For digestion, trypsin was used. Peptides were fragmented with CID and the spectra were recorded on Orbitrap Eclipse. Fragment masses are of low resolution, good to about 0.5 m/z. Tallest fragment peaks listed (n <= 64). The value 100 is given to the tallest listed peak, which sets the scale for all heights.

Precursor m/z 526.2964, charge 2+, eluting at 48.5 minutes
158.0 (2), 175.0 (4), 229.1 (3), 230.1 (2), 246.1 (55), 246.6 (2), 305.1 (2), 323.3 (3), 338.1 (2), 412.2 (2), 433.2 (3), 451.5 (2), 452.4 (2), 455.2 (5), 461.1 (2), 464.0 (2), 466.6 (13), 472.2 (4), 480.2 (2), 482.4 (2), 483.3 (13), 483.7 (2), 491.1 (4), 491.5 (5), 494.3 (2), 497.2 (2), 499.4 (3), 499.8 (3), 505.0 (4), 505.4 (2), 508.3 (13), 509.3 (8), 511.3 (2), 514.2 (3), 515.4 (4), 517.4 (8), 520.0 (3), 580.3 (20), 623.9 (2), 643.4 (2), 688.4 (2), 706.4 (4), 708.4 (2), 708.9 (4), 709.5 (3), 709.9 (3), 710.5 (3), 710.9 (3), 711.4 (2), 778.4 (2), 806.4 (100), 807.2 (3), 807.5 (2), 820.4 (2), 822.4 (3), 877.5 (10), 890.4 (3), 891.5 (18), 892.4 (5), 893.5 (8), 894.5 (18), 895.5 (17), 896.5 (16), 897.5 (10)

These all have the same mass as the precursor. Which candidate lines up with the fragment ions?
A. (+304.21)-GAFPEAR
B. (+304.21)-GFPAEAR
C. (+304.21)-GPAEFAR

Option A. b and y ions matched to peaks: 7 for A, 5 for B and 4 for C.

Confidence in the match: strong, 90%
Labelled peaks:
ion	m/z
y(1)	175.0
y(2)-NH3	229.1
y(2)	246.1
b(2)	433.2
y(4)-NH3	455.2
y(4)	472.2
p-H2O++	517.4
b(3)	580.3
a(5)	778.4
b(5)	806.4
b(6)	877.5